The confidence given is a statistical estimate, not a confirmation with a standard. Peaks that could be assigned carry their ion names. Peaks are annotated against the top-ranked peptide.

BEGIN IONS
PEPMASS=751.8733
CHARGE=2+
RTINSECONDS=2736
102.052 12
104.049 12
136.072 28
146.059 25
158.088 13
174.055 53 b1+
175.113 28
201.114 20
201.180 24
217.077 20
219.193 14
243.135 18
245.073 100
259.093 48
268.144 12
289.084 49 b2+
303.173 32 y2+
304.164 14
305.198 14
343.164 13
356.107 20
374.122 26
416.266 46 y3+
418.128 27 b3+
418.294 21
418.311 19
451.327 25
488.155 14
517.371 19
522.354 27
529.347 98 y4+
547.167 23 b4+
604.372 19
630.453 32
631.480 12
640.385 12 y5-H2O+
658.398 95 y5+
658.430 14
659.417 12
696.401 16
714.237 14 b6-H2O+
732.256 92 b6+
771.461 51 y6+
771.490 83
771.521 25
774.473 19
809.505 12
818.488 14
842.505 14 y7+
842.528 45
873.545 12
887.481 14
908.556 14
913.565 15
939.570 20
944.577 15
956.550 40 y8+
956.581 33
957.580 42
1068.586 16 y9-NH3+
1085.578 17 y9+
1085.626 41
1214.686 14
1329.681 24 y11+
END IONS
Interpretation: (+42.01)-MDEENALELLQR
P(correct): 99%
Could also be: -
PTMs: acetylation on the N-terminus | Molecular formula: C62H103N17O24S | Calculated mass: 1501.7083 Da | Precursor error: +15.8 ppm | Explained intensity: 39% | Cleavages seen: 10 of 11 | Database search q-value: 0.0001 | Precursor neutral mass: 1501.732 Da | Residues whose order the peaks leave open: Q11-R12

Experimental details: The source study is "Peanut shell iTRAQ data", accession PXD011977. The sample is from Arachis hypogaea. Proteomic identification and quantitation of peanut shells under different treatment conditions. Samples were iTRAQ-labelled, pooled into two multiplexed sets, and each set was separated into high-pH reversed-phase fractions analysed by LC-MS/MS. Experimental condition: run type: fraction series; material: shell; extract: high-pH reversed-phase peptide fraction; itraq channels: mixed treatment conditions. Proteolysis: trypsin. For these measurements the instrument was TripleTOF 5600.